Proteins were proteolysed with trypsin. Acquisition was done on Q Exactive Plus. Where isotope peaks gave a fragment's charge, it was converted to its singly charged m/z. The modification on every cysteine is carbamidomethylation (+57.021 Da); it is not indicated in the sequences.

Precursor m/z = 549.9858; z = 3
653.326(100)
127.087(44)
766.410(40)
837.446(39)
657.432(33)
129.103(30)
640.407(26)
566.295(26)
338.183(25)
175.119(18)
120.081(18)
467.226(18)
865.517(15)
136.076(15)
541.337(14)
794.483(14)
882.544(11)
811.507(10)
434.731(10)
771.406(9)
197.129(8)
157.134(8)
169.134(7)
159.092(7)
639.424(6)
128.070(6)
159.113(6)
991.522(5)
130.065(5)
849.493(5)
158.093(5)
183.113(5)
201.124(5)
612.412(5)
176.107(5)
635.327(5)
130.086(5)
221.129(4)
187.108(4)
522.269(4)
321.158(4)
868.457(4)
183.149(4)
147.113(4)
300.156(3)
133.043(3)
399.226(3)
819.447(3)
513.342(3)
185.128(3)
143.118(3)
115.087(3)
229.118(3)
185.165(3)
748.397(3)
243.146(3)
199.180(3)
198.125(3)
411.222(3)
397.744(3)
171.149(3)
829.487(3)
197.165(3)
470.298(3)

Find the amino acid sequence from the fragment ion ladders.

The neutral mass is 1646.936 Da for the 3+ precursor at m/z 549.9858.

y ions in order from the C-terminus, measured from water plus a proton (19.018):
y1 175.119: +156.101 = R
y2 338.183: +163.064 = Y
y3 467.226: +129.043 = E
y4 566.295: +99.069 = V
y5 653.326: +87.031 = S
y6 766.410: +113.084 = L/I
y7 837.446: +71.036 = A
From the last y ion up to MH+: 810.50 = an open gap

Reading the b ions from the N-terminus, with a proton (1.007) as the start:
b(n) 470.298: +469.291 = an open gap
b(n) 541.337: +71.039 = A
b(n) 640.407: +99.070 = V
b(n) 811.507: +171.100 = K(+43.01)
b(n) 882.544: +71.037 = A

The steps fix [469.291 Da]AVK[Carbamyl]ALSVEYR, where a mass stands for residues that they leave open. Leu and Ile weigh the same, so both are written L.

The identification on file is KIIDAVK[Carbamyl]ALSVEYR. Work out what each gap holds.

469.291 = KIID (calculated 469.290)
Whole peptide: calculated 1646.936 Da, measured 1646.936.

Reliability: 0.90
Fragment ions: imm Y (136.076), internal AL-CO (157.134), y1-NH3 (158.093), internal SV-CO (159.113), b3-H2O++ (169.134), y1 (175.119), internal LS-H2O (183.113), internal AL (185.128), internal SV (187.108), internal LS (201.124), internal ID (229.118), internal K[Carbamyl]A (243.146), internal IDA (300.156), y2-NH3 (321.158), y2 (338.183), b7-NH3++ (397.744), internal IDAV (399.226), y3 (467.226), b4 (470.298), a5 (513.342), b5 (541.337), y4 (566.295), a6 (612.412), b6 (640.407), y5 (653.326), y6-H2O (748.397), y6 (766.410), b7-NH3 (794.483), b7 (811.507), y7 (837.446), b8-NH3 (865.517), b8 (882.544), y8-NH3 (991.522)